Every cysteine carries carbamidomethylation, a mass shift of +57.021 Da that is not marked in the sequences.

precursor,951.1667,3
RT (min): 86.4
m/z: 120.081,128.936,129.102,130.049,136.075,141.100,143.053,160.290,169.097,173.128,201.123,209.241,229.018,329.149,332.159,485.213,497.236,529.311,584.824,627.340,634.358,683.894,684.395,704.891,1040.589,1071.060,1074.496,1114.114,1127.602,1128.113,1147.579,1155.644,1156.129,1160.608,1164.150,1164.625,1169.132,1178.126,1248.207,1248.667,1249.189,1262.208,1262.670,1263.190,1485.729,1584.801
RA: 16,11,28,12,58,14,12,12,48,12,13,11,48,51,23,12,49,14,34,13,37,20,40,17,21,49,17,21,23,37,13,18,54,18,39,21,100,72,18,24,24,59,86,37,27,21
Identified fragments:
329.149	y2
497.236	y4
1485.729	y13
1584.801	y14
1040.589	b10
584.824	b11^2
634.358	b12^2
683.894	b13^2
1071.060	b20^2
1127.602	b21^2
1178.126	b22^2
1169.132	b22-18^2
141.100	internal-PA-28
169.097	internal-PA
173.128	internal-SL-28
201.123	internal-SL
332.159	internal-PAY
120.081	immonium F
136.075	immonium Y
1128.113	b21^2 iso1
Proposed peptide: KNRPSSGSLIQVVTTEGRTELTPAYF (confidence 0.90)
Modified residues: none; Calculated mass: 2850.4876 Da; Precursor mass error: -3.3 ppm; Share of listed intensity explained: 52%; Bonds covered: 8 of 25; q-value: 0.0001; Measured neutral mass: 2850.478 Da

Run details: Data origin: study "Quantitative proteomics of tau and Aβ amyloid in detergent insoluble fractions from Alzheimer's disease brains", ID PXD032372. The sample was obtained from Homo sapiens. The sample: material: frontal cortex; clinical group: Alzheimer's disease. Cleavage enzyme: Lys-N. The instrument in this experiment was Orbitrap Eclipse; ions were fragmented by HCD.